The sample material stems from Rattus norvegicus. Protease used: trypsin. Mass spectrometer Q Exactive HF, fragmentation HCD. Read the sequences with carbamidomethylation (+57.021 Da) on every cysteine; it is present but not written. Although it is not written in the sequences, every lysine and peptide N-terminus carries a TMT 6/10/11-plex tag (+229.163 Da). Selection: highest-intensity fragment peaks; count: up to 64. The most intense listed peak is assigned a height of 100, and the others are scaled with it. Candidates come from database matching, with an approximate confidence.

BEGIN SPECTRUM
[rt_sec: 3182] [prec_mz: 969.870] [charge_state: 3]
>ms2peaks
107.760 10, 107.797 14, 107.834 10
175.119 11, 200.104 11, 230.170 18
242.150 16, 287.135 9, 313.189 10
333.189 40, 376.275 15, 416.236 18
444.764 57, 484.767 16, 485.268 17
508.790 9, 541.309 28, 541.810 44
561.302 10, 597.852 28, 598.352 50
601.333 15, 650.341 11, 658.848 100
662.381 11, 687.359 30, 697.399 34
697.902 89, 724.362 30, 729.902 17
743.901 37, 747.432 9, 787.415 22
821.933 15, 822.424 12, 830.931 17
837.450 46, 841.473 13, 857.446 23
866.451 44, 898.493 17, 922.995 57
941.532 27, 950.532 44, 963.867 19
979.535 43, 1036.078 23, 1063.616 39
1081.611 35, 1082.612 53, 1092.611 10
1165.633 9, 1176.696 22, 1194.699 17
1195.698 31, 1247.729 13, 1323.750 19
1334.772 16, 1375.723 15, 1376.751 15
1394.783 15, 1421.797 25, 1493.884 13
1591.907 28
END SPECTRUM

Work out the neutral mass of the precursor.
Using (m/z − 1.00728) × 3, the mass is 2906.588 Da.

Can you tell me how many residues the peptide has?
23 residues in total.

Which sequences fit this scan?
1. ADKDQANDGLSSALLILYLDSAR (99%)

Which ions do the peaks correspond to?
658.848 -> b8++ | 922.995 -> b14++ | 444.764 -> b4++ | 837.450 -> y7 | 950.532 -> y8 | 866.451 -> b13++ | 979.535 -> b15++ | 333.189 -> y3 | 1063.616 -> y9 | 743.901 -> b10++ | 687.359 -> b9++ | 724.362 -> y6 | 1591.907 -> y15 | 1421.797 -> y13 | 1036.078 -> b16++ | 857.446 -> b13-H2O++ | 787.415 -> b11++ | 1176.696 -> y10 | 963.867 -> precursor-H2O+++ | 416.236 -> b2 | 230.170 -> whole tag | 830.931 -> b12++ | 1334.772 -> y12 | 601.333 -> b7++ | 821.933 -> b12-H2O++ | 1247.729 -> y11 | 822.424 -> b12-NH3++ | 175.119 -> y1 | 200.104 -> int QA | 1092.611 -> b17++ | 561.302 -> y5 | 1165.633 -> b18-NH3++ | 508.790 -> b5++

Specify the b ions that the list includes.
b2, b4, b5, b7, b8, b9, b10, b11, b12, b13, b14, b15, b16 and b17.